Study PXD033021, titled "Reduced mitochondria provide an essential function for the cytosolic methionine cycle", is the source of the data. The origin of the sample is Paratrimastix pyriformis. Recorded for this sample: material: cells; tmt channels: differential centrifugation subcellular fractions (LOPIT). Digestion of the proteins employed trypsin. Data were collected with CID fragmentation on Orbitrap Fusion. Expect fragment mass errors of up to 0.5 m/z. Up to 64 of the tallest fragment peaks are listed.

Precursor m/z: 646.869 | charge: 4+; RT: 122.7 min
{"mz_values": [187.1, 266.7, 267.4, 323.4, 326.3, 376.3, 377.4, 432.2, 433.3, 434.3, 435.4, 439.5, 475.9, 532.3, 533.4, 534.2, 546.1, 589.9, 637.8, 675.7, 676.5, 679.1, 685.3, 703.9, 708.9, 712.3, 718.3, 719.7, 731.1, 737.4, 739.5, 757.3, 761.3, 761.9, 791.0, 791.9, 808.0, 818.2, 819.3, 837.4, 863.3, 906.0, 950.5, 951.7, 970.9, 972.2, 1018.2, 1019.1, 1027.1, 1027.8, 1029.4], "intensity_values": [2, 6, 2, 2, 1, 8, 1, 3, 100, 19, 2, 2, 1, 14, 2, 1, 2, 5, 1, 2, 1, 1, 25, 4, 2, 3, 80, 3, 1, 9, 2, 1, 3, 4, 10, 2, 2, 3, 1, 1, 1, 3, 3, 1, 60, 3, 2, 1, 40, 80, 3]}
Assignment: TLTAIHEAILDDIAHPVEIVGK(tmt)
Reliability: 99%
Molecular formula: C114[13C]4H195N28[15N]O35 | Share of listed intensity explained: 74% | Protein match: 40S ribosomal protein S7 (PAPYR_4824, A0ABQ8UJ93) | Residues: 119-140 | Protein's organism: Paratrimastix pyriformis
Explained peaks: [(376.3, "y1+ +K(tmt)"), (433.3, "y2+ +G"), (532.3, "y3+ +V"), (266.7, "y3++"), (323.4, "y4++ +I"), (761.9, "y12++"), (818.2, "y13++ +L"), (791.0, "y20+++"), (950.5, "b9+"), (808.0, "b15++"), (906.0, "b17++ +PV"), (970.9, "b18++ +E"), (1027.1, "b19++ +I"), (685.3, "b19+++"), (718.3, "b20+++ +V"), (737.4, "b21+++ +G"), (1018.2, "b19-H2O++"), (377.4, "y1+ M+1"), (434.3, "y2+ M+1"), (533.4, "y3+ M+1"), (951.7, "b9+ M+1")]